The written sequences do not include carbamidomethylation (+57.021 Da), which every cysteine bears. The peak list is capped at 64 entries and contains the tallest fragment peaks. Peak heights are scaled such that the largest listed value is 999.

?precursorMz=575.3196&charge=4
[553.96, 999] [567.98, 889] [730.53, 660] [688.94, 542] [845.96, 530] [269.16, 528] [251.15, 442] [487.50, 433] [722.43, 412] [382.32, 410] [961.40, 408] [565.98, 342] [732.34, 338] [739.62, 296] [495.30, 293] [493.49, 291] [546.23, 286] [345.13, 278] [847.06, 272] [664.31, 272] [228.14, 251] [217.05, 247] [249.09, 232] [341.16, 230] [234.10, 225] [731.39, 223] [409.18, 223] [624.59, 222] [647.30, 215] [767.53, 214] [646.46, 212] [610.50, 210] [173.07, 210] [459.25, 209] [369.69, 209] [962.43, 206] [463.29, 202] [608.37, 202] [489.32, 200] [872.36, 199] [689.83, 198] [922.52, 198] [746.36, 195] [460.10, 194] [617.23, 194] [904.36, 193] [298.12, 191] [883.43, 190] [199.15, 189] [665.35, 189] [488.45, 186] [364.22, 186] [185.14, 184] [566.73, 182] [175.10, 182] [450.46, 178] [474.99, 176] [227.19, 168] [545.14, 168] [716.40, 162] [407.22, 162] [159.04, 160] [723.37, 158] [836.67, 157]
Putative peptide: SALHHAVHSGHLETVNLLLNK(+8) (very high)
Chemical formula: C95[13C]6H164N30[15N]2O29
Monoisotopic mass: 2297.2484 Da
Intensity explained: 39%
Species: Homo sapiens
Precursor neutral mass: 2297.249 Da
Order taken from the database: S1-A2, L3-H4, H8-H11, N20-K21
Fragment assignments: 159.04: b(2) | 251.15: y(2)-H2O | 269.16: y(2) | 364.22: y(3)-H2O | 382.32: y(3) | 409.18: b(4) | 495.30: y(4) | 546.23: b(5) | 567.98: b(11)^2 | 608.37: y(5) | 617.23: b(6) | 624.59: b(12)^2 | 688.94: b(13)^2 | 716.40: b(7) | 722.43: y(6) | 730.53: b(14)-H2O^2 | 739.62: b(14)^2 | 845.96: b(16)^2 | 922.52: y(8)

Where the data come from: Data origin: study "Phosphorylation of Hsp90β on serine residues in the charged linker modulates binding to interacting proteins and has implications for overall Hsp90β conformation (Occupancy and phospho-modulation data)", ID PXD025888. Source organism: Homo sapiens. The mass spectrometer was Orbitrap Fusion. Fragment masses are of low resolution, good to about 0.5 m/z.